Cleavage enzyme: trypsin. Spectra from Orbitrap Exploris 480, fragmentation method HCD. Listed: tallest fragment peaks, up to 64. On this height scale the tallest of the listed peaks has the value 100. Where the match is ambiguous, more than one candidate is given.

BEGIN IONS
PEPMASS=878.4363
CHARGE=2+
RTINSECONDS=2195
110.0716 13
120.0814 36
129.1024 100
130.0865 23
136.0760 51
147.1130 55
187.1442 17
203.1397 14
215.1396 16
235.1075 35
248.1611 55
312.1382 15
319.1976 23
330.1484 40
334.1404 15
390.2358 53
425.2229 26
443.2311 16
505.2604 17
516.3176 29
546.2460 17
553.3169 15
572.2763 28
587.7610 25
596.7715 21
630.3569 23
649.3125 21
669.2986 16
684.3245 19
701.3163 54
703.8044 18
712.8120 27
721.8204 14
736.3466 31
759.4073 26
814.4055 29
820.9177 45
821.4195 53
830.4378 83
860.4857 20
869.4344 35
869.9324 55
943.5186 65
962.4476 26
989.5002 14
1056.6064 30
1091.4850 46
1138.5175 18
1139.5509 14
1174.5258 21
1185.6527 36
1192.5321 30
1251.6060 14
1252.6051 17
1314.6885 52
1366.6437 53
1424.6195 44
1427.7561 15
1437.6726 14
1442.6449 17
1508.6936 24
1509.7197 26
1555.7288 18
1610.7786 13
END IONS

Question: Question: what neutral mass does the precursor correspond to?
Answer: Neutral mass: 1754.858 Da; formula: (m/z − 1.00728) × 2.

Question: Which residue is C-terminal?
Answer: Lysine, K.

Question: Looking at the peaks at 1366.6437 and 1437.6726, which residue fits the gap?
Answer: The distance between the peaks is 71.0289, which fits the residue mass of alanine (A), 71.0371.

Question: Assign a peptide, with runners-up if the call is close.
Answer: DFGSEDARLFLDAATK [99%]

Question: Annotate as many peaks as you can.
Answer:
147.1130: y1+
248.1611: y2+
319.1976: y3+
390.2358: y4+
505.2604: y5+
553.3169: y10++
820.9177: y15++
1138.5175: b10+
1251.6060: b11+
1366.6437: b12+
1437.6726: b13+
1508.6936: b14+
129.1024: y1-H2O+
130.0865: y1-NH3+
860.4857: y8-H2O+
235.1075: a2+
869.4344: precursor-H2O++
869.9324: precursor-NH3++
120.0814: Imm-F
821.4195: y15++ isotope
1252.6051: b11+ isotope

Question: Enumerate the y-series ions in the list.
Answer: y1, y2, y3, y4, y5, y10 and y15.

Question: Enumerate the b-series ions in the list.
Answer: b10, b11, b12, b13 and b14.

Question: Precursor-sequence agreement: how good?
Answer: The calculated m/z equals 878.4310; accordingly, the error equals +6.0 ppm.

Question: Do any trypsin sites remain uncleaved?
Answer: 1, located after R8.